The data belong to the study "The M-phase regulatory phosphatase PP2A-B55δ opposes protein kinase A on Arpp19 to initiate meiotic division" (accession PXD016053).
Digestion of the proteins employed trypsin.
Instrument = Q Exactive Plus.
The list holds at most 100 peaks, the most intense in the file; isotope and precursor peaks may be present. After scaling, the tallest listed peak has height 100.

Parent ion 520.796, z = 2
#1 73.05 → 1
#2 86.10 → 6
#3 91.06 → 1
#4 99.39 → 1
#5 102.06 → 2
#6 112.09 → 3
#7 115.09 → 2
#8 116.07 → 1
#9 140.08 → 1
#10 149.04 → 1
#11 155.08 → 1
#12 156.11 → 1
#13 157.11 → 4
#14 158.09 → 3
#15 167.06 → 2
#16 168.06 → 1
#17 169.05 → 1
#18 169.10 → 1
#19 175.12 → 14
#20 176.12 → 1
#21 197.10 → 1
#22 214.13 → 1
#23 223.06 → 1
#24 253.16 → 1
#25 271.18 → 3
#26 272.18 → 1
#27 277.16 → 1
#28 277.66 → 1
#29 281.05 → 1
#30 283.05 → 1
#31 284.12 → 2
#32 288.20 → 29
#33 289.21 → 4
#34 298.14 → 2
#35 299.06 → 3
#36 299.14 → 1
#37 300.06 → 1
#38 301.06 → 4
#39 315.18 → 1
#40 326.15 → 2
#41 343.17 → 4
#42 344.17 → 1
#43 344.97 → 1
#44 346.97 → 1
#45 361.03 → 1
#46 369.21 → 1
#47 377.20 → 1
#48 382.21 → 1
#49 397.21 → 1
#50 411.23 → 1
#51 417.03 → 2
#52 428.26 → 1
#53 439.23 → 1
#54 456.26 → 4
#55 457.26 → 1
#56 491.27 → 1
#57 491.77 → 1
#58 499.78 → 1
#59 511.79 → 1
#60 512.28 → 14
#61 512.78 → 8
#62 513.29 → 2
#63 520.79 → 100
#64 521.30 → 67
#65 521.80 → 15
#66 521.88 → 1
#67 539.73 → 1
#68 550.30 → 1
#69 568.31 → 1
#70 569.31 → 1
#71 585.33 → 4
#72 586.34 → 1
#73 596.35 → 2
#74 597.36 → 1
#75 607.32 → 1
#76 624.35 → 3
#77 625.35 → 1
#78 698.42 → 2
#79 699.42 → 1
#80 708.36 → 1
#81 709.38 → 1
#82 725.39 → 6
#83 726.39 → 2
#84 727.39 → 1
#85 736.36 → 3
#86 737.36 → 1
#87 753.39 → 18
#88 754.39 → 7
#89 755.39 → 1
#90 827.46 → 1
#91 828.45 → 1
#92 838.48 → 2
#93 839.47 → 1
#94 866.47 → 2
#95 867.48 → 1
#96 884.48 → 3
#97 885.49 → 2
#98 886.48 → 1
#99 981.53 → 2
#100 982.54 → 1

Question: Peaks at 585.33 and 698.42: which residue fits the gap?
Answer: It works out to 113.09, which fits leucine or isoleucine (L/I) (residue mass 113.08).

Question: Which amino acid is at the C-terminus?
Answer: R = arginine.

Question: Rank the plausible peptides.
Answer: {"RGEIPAELR": 0.99}

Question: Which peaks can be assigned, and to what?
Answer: 175.12 = y1, 288.20 = y2, 585.33 = y5, 698.42 = y6, 827.46 = y7, 884.48 = y8, 214.13 = b2, 343.17 = b3, 456.26 = b4, 277.16 = b5 2+, 624.35 = b6, 753.39 = b7, 377.20 = b7 2+, 866.47 = b8, 157.11 = y1-H2O, 158.09 = y1-NH3, 271.18 = y2-NH3, 568.31 = y5-NH3, 197.10 = b2-NH3, 326.15 = b3-NH3, 439.23 = b4-NH3, 607.32 = b6-NH3, 736.36 = b7-NH3, 315.18 = a3, 428.26 = a4, 596.35 = a6, 725.39 = a7, 838.48 = a8, 511.79 = prec-H2O 2+, 512.28 = prec-NH3 2+, 520.79 = prec 2+, 169.10 = internal-PA, 298.14 = internal-PAE, 397.21 = internal-GEIP, 86.10 = imm(L/I), 102.06 = imm(E), 112.09 = imm(R-NH3), 176.12 = y1 iso1, 272.18 = y2-NH3 iso1, 277.66 = b5 2+ iso1, 289.21 = y2 iso1, 299.14 = internal-PAE iso1, 344.17 = b3 iso1, 457.26 = b4 iso1, 512.78 = prec-NH3 2+ iso1, 513.29 = prec-NH3 2+ iso2, 521.30 = prec 2+ iso1, 521.80 = prec 2+ iso2, 569.31 = y5-NH3 iso1, 586.34 = y5 iso1, 597.36 = a6 iso1, 625.35 = b6 iso1, 699.42 = y6 iso1, 726.39 = a7 iso1, 727.39 = a7 iso2, 737.36 = b7-NH3 iso1, 754.39 = b7 iso1, 755.39 = b7 iso2, 828.45 = y7 iso1, 839.47 = a8 iso1, 867.48 = b8 iso1, 885.49 = y8 iso1, 886.48 = y8 iso2

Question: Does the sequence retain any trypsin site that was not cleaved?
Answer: Yes, 1: after R1.

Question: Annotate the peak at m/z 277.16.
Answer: Ion: b5 2+. m/z: 277.16. Corresponds to the first 5 residues (RGEIP), charge 2+.